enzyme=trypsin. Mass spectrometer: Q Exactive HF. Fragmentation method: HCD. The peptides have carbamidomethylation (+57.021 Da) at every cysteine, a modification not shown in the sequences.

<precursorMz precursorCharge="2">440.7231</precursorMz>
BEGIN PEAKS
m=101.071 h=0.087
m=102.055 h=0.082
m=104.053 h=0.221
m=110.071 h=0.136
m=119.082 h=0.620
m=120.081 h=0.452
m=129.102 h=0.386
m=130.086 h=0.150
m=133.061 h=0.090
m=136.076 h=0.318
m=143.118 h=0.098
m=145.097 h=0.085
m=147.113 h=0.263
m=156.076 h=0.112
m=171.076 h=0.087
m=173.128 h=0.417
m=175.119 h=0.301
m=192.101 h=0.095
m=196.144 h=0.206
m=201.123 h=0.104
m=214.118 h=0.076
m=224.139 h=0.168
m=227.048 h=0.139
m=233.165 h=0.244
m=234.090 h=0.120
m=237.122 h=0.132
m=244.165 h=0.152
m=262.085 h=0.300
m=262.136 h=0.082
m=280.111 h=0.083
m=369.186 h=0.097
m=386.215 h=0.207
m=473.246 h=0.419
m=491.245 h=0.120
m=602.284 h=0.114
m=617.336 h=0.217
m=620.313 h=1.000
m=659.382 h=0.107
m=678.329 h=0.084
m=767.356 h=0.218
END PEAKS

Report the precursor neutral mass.
The value is 879.432 Da, the product of (m/z − 1.00728) and 2.

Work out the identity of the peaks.
y1 147.113
y2 262.136
y6 767.356
b4 491.245
y1-H2O 129.102
y1-NH3 130.086
y4-H2O++ 237.122
b4-H2O 473.246
b5-NH3 602.284
a2 233.165
Imm-Q 101.071
Imm-E 102.055
Imm-F 120.081

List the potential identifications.
IFETQDK
Match probability: 0.98